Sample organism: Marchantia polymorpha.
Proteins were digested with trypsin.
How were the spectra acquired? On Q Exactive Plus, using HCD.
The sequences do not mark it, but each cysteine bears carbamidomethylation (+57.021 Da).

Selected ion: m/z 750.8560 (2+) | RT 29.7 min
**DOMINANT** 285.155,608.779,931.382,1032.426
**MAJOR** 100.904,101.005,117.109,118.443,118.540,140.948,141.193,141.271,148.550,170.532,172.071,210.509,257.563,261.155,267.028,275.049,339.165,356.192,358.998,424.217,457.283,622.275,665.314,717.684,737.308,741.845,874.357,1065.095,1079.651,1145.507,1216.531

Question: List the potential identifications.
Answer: NGLALTGHN[Deamidated]SSSGER
Probability: 99%

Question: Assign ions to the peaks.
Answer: 931.382 (y9), 285.155 (b3), 1032.426 (y10), 608.779 (y12^2+), 1216.531 (y12), 172.071 (b2), 622.275 (y6), 356.192 (b4), 665.314 (y13^2+), 741.845 (prec-18^2+), 1145.507 (y11), 737.308 (y7), 339.165 (b4-17), 874.357 (y8)

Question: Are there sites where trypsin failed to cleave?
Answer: Missed sites: 0.

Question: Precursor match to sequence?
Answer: Expected m/z 750.8555; deviation +0.7 ppm.

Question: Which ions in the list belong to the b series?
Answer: b2, b3 and b4.